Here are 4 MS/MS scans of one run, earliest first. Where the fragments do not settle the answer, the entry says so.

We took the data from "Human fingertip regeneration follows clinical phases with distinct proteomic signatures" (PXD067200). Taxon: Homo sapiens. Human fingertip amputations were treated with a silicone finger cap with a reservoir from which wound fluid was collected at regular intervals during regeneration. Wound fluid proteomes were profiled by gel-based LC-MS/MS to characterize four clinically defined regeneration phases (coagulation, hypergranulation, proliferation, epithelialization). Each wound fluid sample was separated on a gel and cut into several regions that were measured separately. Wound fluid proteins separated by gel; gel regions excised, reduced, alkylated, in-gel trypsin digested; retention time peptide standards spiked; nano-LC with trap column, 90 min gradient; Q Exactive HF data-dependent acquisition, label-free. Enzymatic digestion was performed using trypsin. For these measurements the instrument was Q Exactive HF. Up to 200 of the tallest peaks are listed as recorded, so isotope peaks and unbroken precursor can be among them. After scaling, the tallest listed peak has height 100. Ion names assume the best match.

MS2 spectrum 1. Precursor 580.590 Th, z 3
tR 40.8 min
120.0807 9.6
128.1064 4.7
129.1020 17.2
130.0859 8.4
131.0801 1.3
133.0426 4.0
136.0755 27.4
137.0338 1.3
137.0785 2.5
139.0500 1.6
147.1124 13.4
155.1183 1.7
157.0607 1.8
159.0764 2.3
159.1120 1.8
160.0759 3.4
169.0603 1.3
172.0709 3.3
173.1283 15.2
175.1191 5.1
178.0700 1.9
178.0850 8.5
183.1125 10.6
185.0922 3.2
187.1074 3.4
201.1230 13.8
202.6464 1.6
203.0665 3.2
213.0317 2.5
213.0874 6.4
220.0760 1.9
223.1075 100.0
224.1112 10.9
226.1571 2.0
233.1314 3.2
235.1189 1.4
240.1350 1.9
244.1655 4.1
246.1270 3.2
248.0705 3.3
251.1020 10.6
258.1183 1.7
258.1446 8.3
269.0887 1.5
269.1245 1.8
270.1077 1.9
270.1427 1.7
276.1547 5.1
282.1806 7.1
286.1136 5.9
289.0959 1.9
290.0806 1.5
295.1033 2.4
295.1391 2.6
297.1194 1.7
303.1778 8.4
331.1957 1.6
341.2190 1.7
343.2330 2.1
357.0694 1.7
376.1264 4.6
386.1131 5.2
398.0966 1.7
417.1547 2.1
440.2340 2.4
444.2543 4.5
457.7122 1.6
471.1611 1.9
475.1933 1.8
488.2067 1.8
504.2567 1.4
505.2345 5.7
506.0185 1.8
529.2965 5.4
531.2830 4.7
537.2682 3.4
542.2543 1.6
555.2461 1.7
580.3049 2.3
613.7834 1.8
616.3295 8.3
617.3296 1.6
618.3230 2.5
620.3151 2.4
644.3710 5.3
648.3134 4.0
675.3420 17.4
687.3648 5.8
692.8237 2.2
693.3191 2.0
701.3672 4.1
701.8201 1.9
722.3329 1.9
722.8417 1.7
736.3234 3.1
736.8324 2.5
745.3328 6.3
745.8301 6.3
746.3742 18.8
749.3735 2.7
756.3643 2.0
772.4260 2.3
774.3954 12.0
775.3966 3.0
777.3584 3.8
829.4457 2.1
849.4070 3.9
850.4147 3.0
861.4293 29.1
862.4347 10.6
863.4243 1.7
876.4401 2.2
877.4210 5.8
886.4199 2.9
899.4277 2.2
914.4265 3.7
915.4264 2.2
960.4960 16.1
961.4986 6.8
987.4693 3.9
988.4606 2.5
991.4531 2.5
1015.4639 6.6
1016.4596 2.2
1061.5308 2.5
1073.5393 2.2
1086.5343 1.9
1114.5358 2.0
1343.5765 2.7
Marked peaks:
| m/z | ion |
|---|---|
| 147.11 | y1 |
| 276.15 | y2 |
| 648.31 | y6 |
| 777.36 | y7 |
| 914.43 | y8 |
| 457.71 | y8++ |
| 1015.46 | y9 |
| 1114.54 | y10 |
| 701.82 | y12++ |
| 745.33 | y13++ |
| 251.10 | b2 |
| 129.10 | y1-H2O |
| 130.09 | y1-NH3 |
| 258.14 | y2-H2O |
| 736.32 | y13-H2O++ |
| 223.11 | a2 |
| 376.13 | SC(cam)Q internal |
| 475.19 | SC(cam)QV internal |
| 133.04 | imm C(cam) |
| 136.08 | imm Y |
| 137.08 | imm Y isotope |
| 224.11 | a2 isotope |
| 745.83 | y13++ isotope |
| 915.43 | y8 isotope |
| 1016.46 | y9 isotope |
Suggested sequence: SYSC(cam)QVTHEGS(fo)TVEK
Posterior probability: 45%
Alternatives: SYSC(cam)QVTHEGST(fo)VEK (prob. 30%); SYSC(cam)QVT(fo)HEGSTVEK (prob. 10%)
These differ only in where the modification sits.
Precursor neutral mass: 1738.748 Da

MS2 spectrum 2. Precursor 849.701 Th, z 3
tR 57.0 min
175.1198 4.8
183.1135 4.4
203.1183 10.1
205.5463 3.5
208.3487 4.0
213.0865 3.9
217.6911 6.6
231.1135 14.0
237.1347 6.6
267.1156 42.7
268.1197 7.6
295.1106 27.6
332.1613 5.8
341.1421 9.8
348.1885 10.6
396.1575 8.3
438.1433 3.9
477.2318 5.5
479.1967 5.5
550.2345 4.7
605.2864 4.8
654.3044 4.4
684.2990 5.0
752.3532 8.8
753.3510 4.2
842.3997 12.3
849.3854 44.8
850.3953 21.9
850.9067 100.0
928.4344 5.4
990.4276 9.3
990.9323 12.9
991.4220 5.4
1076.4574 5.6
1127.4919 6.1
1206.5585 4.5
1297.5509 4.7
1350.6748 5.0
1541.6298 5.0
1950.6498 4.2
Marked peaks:
| m/z | ion |
|---|---|
| 348.19 | y3 |
| 477.23 | y4 |
| 605.29 | y5 |
| 752.35 | y6 |
| 990.43 | y16++ |
| 1076.46 | y18++ |
| 295.11 | b2 |
| 396.16 | b3 |
| 654.30 | b11++ |
| 231.11 | b2-CH4SO |
| 332.16 | b3-CH4SO |
| 479.20 | b4-H2O |
| 550.23 | b5-H2O |
| 267.12 | a2 |
| 213.09 | PD internal |
| 341.14 | PDQ internal |
| 268.12 | a2 isotope |
| 753.35 | y6 isotope |
| 990.93 | y16++ isotope |
Suggested sequence: M(ox)FTTAPDQVDK(cam)EDEDFQESNK
Posterior probability: 10%
Alternatives: M(ox)FTTAPDQVD(cam)KEDEDFQESNK (prob. 5%); M(ox)FTTAPD(cam)QVDKEDEDFQESNK (prob. 5%); M(ox)FTTAPDQVDKEDED(cam)FQESNK (prob. 5%)
These differ only in where the modification sits.
Precursor neutral mass: 2546.081 Da

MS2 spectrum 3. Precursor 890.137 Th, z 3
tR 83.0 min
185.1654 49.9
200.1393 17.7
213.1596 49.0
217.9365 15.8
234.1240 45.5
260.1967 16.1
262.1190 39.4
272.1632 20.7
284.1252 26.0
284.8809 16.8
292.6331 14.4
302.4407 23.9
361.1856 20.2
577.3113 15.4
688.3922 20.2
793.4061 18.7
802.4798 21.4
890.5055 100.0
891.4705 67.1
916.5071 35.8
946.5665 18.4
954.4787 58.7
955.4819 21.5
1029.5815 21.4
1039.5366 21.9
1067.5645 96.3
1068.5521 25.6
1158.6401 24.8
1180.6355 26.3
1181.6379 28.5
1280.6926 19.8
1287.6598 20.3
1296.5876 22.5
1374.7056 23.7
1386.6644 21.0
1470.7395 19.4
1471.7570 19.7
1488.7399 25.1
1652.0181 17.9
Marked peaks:
| m/z | ion |
|---|---|
| 688.39 | y5 |
| 916.51 | y7 |
| 1029.58 | y8 |
| 1158.64 | y9 |
| 1287.66 | y10 |
| 1374.71 | y11 |
| 1488.74 | y12 |
| 262.12 | b2 |
| 361.19 | b3 |
| 954.48 | b9 |
| 1067.56 | b10 |
| 1180.64 | b11 |
| 272.16 | y4-NH3++ |
| 1470.74 | y12-H2O |
| 234.12 | a2 |
| 955.48 | b9 isotope |
| 1181.64 | b11 isotope |
Suggested sequence: NFVASHIANILNSEELDIQDLK(cam)K
Posterior probability: 35%
Alternatives: NFVASHIANILNSEELDIQD(cam)LKK (prob. 25%); NFVASHIANILNSEELD(cam)IQDLKK (prob. 5%)
These differ only in where the modification sits.
Precursor neutral mass: 2667.389 Da

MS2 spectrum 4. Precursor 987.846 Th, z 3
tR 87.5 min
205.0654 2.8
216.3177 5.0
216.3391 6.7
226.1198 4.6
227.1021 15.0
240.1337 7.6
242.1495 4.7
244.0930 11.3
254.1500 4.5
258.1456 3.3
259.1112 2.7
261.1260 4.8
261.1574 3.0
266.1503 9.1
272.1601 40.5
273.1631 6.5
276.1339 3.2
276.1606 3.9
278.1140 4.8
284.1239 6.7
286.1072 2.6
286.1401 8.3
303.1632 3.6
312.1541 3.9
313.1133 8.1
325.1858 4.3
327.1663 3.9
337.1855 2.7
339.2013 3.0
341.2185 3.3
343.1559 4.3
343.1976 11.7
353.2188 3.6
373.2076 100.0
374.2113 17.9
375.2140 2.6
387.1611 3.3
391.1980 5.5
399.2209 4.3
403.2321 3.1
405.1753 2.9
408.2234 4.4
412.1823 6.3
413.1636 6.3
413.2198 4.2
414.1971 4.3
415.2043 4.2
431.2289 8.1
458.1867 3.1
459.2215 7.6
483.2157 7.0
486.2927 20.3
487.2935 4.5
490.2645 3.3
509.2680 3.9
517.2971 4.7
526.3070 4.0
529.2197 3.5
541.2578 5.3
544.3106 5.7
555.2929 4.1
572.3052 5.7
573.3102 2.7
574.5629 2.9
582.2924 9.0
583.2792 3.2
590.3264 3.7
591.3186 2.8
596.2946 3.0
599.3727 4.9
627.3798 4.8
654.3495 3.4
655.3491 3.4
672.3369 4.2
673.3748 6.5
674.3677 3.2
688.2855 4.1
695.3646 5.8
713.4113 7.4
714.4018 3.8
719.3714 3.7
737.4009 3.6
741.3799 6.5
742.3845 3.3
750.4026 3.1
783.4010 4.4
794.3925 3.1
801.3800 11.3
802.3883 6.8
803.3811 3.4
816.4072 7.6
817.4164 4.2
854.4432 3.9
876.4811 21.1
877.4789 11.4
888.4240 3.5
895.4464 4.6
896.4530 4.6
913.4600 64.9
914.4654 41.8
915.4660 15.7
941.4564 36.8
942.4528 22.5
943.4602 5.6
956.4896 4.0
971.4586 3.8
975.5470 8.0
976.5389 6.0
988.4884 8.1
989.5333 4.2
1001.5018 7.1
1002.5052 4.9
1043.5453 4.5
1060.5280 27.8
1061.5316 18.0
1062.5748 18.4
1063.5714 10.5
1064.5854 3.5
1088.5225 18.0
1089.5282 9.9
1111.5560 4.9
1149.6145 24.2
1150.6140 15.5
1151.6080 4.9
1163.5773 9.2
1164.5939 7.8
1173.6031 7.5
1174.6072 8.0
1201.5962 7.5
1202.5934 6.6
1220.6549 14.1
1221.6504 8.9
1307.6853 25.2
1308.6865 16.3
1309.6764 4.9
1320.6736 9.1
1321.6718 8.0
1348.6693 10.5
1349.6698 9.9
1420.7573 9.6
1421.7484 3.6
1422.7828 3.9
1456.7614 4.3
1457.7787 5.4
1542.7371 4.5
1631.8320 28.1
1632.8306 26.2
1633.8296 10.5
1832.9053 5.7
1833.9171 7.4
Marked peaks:
| m/z | ion |
|---|---|
| 276.16 | y2 |
| 373.21 | y3 |
| 486.29 | y4 |
| 599.37 | y5 |
| 713.41 | y6 |
| 876.48 | y7 |
| 975.55 | y8 |
| 1062.57 | y9 |
| 1149.61 | y10 |
| 1220.65 | y11 |
| 1307.69 | y12 |
| 654.35 | y12++ |
| 1420.76 | y13 |
| 1832.91 | y17 |
| 286.14 | b3 |
| 414.20 | b4 |
| 529.22 | b5 |
| 741.38 | b7 |
| 1001.50 | b9 |
| 941.46 | b18-H2O++ |
| 258.15 | a3 |
| 254.15 | LSA-H2O internal |
| 272.16 | LSA internal |
| 284.12 | PDA internal |
| 341.22 | NLL internal |
| 374.21 | LLM(ox) internal |
| 391.20 | YNL internal |
| 413.16 | PDAE internal |
| 458.19 | VDQS(fo) internal |
| 490.26 | VYNL internal |
| 273.16 | LSA internal isotope |
| 375.21 | LLM(ox) internal isotope |
| 487.29 | y4 isotope |
| 742.38 | b7 isotope |
| 877.48 | y7 isotope |
| 1002.51 | b9 isotope |
| 1063.57 | y9 isotope |
| 1150.61 | y10 isotope |
| 1151.61 | y10 2nd isotope |
| 1221.65 | y11 isotope |
| 1308.69 | y12 isotope |
| 1421.75 | y13 isotope |
| 1833.92 | y17 isotope |
Suggested sequence: AVDQS(fo)VLLM(ox)KPDAELSASSVYNLLPEK
Posterior probability: 45%
Alternatives: AVDQSVLLM(ox)K(fo)PDAELSASSVYNLLPEK (prob. 15%)
These differ only in where the modification sits.
Precursor neutral mass: 2960.516 Da